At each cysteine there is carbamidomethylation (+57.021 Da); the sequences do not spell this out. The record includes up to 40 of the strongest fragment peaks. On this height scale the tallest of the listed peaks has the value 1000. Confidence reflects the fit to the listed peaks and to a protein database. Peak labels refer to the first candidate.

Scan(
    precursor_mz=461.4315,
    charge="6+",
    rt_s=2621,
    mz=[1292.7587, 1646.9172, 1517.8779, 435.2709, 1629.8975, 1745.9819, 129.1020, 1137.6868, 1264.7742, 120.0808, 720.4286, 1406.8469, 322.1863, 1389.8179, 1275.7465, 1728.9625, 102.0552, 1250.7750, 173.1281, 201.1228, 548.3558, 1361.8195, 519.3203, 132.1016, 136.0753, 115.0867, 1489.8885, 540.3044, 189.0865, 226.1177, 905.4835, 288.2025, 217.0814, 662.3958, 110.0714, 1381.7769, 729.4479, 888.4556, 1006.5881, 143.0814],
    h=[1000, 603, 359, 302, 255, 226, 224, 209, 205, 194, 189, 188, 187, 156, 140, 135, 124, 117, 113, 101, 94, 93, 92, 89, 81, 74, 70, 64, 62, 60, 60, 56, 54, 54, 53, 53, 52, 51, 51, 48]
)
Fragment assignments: 322.1863 y2 +RF; 435.2709 y3 +L; 548.3558 y4 +L; 662.3958 y5 +N; 905.4835 y7 +NE; 519.3203 b4; 729.4479 b6 +PI; 1292.7587 b11; 1389.8179 b12 +P; 1517.8779 b13 +Q; 1646.9172 b14 +E; 1745.9819 b15 +V; 888.4556 y7-17; 1275.7465 b11-17; 1629.8975 b14-17; 1728.9625 b15-17; 1264.7742 a11; 1361.8195 a12; 1489.8885 a13; 226.1177 int. PQ; 102.0552 imm(E); 110.0714 imm(H); 120.0808 imm(F)
Peptide call: RPKHPIKHQGLPQEVLNENLLRF
Estimated confidence: almost certain, 99%
Formula: C125H203N39O32
Calculated mass: 2762.5456 Da
Explained intensity: 72%
Cleavages seen: 12 of 22
Source protein: Alpha-S1-casein (CSN1S1, P02662)

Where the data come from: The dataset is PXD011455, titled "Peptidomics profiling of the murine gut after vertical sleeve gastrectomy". Sample source (organism): Mus musculus. Recorded for this sample: extract: 80% acetonitrile supernatant, HLB solid phase extraction, reduced and alkylated peptides. Take into account that no protease digestion was applied to these peptides. Mass spectrometer used: Q Exactive.